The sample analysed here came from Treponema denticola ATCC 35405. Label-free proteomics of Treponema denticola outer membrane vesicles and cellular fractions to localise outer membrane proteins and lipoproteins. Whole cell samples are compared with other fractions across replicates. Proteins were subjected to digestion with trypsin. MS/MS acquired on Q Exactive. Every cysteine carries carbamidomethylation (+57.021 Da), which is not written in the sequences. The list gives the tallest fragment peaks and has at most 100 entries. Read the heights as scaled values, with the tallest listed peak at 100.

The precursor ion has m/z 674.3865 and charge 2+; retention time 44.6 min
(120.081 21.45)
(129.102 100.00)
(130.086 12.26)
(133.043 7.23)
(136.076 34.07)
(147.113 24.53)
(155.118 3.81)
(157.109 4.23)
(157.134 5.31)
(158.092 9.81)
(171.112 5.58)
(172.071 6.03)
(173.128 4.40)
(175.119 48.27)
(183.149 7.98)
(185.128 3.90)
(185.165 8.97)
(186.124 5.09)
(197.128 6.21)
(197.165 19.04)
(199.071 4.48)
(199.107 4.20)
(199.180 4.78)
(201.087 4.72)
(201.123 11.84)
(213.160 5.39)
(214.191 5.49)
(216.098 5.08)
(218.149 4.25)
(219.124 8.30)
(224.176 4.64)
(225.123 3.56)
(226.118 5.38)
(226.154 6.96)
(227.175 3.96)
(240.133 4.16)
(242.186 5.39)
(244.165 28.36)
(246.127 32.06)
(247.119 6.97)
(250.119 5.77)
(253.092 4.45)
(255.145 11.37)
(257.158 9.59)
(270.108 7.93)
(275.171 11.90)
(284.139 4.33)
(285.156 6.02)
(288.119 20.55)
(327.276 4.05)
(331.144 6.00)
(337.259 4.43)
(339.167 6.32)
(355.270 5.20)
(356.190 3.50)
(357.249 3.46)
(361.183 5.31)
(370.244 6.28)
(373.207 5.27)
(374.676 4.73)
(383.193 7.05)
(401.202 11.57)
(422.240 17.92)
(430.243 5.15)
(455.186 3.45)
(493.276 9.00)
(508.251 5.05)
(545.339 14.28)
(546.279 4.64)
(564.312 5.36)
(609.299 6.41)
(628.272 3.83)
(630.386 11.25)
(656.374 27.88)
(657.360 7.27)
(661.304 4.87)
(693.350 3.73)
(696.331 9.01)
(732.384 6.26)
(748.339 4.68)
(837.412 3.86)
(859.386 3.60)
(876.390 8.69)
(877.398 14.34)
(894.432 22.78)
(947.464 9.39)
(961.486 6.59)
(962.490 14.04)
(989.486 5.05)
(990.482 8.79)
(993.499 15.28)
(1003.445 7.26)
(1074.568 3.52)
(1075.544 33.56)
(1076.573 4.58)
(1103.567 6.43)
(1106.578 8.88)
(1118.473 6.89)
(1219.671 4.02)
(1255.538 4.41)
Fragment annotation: 120.08 (immonium F); 129.10 (y1-H2O); 130.09 (y1-NH3); 147.11 (y1); 201.12 (y2-NH3); 214.19 (a2); 218.15 (y2); 224.18 (b2-H2O); 242.19 (b2); 270.11 (SEA-H2O internal); 275.17 (y3); 288.12 (SEA internal); 327.28 (a3); 337.26 (b3-H2O); 355.27 (b3); 422.24 (y4); 493.28 (y5); 564.31 (y6); 693.35 (y7); 837.41 (y9); 877.40 (y10-NH3); 894.43 (y10); 993.50 (y11); 1106.58 (y12); 1219.67 (y13)
Candidate peptides: {"KIIVGGSEAAFGAK": "99%"}
Mods: none | Calculated mass: 1346.7558 Da | Error: +2.0 ppm | Explained intensity: 35% | Precursor neutral mass: 1346.758 Da | Stretches of unproven order: G6-S7